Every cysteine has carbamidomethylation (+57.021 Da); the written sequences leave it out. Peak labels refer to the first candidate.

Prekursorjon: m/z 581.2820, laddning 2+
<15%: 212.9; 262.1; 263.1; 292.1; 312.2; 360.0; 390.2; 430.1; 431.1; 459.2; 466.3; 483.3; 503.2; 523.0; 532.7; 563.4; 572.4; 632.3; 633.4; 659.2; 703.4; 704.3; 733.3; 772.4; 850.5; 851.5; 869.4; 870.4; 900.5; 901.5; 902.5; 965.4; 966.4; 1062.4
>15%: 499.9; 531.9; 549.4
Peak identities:
y9++	531.9
y8	965.4
y6	703.4
precursor-H2O++	572.4
y4	503.2
y5	632.3
y3	390.2
y7	850.5
y8 M+1	966.4
y6 M+1	704.3
b6	659.2
b4	459.2
y7 M+1	851.5
y5 M+1	633.4
b7	772.4
Possible identities:
1) VPDM[+15.9949]AEIQSR | very high
Intensity explained: 62%
Bonds covered: 7 of 9
Species: Homo sapiens
Order not shown by the fragments: Q8-R10

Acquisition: The sample is from Homo sapiens. The sample: strain: MCF-7; material: cells; extract: immunoprecipitate, in-gel trypsin digest. The protease here was trypsin. Expect fragment mass errors of up to 0.5 m/z.